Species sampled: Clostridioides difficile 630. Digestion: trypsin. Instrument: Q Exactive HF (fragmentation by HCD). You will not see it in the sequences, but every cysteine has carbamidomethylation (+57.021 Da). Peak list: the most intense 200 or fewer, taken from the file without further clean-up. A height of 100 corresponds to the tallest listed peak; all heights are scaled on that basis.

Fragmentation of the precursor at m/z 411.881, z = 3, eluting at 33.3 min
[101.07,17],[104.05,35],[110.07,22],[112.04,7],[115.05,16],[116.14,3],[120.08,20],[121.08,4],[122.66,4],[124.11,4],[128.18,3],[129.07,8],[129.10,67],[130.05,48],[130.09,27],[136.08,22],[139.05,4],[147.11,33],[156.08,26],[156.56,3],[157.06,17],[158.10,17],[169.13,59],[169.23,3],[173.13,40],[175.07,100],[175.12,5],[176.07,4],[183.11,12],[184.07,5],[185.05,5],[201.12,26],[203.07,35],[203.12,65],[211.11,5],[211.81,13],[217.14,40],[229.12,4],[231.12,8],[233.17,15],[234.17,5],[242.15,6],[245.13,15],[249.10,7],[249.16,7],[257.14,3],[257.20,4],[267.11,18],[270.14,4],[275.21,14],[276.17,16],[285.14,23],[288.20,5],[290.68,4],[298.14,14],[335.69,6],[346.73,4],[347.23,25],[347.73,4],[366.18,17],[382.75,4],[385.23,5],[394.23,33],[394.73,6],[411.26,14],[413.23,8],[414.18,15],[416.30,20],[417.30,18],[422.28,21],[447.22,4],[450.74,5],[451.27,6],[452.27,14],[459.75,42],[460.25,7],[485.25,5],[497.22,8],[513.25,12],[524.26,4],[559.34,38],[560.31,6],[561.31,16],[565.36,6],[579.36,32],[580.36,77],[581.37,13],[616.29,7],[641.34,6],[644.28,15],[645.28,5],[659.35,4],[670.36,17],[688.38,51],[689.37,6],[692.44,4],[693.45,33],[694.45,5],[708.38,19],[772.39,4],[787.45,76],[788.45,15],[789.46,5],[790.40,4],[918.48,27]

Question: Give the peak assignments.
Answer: 147.11 (y1 +K), 275.21 (y2 +K), 422.28 (y3 +F), 559.34 (y4 +H), 688.38 (y5 +E), 787.45 (y6 +V), 394.23 (y6++), 918.48 (y7 +M), 459.75 (y7++), 203.07 (b2 +DS), 129.10 (y1-H2O), 130.09 (y1-NH3), 257.20 (y2-H2O), 670.36 (y5-H2O), 335.69 (y5-H2O++), 385.23 (y6-H2O++), 450.74 (y7-H2O++), 185.05 (b2-H2O), 298.14 (b3-H2O), 175.07 (a2), 366.18 (internal VEH), 413.23 (internal HFK), 414.18 (internal EHF), 497.22 (internal MVEH), 513.25 (internal VEHF), 104.05 (imm M), 110.07 (imm H), 120.08 (imm F), 121.08 (imm F isotope), 176.07 (a2 isotope), 394.73 (y6++ isotope), 460.25 (y7++ isotope), 788.45 (y6 isotope), 789.46 (y6 2nd isotope)

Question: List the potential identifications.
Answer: DSLMVEHFKK
Posterior probability: 99%
Runners-up: none found